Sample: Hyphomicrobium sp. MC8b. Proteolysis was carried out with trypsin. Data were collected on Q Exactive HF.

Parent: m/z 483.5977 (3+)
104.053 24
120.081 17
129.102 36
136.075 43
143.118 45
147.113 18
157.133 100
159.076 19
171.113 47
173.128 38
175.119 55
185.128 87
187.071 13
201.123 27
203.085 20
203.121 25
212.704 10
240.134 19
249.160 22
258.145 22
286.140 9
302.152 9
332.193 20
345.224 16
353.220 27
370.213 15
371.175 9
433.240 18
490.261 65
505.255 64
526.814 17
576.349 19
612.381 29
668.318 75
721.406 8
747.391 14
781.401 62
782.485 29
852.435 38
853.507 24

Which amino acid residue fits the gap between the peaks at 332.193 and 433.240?
The interval measures 101.047 and matches threonine (T), residue mass 101.048.

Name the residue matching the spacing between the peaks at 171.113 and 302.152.
Gap 131.039: methionine (M), residue mass 131.040.

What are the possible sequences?
1) VAMVSLTGSIGTGQK - 0.99

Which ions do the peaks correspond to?
104.053,imm M
129.102,y1-H2O
143.118,a2
147.113,y1
171.113,b2
258.145,y2-NH3
302.152,b3
332.193,y3
433.240,y4
490.261,y5
747.391,y8

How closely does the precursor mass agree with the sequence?
Expected m/z 483.5974; deviation +0.6 ppm.

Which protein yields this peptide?
Aminobutyraldehyde dehydrogenase (SAMN04488557_2568, A0A1I7NL48, Hyphomicrobium facile), residues 218 to 232.

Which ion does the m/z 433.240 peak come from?
m/z 433.240 is assigned as y4, that is, the last 4 residues (TGQK), charge 1+.

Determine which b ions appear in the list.
b2 and b3.